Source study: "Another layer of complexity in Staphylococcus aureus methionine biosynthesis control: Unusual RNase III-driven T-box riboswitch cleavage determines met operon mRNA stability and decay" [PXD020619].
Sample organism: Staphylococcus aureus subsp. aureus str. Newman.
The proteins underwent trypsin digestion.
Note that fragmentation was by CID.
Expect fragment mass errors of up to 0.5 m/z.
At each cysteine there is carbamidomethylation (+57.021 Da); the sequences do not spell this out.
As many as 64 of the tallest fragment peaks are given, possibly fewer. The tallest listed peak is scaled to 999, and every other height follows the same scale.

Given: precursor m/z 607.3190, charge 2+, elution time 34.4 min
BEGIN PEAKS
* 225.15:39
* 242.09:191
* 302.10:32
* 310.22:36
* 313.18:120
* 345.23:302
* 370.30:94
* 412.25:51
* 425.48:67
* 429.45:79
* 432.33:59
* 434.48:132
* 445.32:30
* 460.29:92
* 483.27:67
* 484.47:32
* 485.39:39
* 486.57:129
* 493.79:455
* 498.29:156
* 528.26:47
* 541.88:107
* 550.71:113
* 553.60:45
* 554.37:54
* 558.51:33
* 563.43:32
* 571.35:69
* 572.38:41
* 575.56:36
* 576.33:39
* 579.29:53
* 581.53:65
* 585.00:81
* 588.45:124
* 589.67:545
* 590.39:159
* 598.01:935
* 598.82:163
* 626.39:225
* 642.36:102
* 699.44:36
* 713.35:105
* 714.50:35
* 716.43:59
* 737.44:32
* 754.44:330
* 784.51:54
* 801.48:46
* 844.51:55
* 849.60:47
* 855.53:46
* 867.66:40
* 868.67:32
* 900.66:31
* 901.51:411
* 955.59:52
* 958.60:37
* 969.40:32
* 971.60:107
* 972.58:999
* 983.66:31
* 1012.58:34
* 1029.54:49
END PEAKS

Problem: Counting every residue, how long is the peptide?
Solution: It contains 10 residues.

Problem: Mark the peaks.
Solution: 225.15 = b2-NH3 | 242.09 = b2 | 313.18 = b3 | 370.30 = y3 | 432.33 = a4 | 460.29 = b4 | 498.29 = y4 | 550.71 = y9 2+ | 571.35 = b5-NH3 | 588.45 = b5 | 598.01 = prec-H2O 2+ | 626.39 = y5 | 699.44 = b6-NH3 | 716.43 = b6 | 737.44 = y6-NH3 | 754.44 = y6 | 844.51 = b7 | 901.51 = y7 | 955.59 = y8-NH3 | 958.60 = b8 | 972.58 = y8 | 1012.58 = b9-NH3 | 1029.54 = b9

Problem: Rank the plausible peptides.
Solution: LQAFQQQNAR[Label:13C(6)15N(4)]
Chance of being right: 99%
Other candidates: none

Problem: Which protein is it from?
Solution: Aminopeptidase PepS (pepS, A0A0H3K9D2), residues 122 to 131.

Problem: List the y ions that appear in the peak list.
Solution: y3, y4, y5, y6, y7, y8 and y9.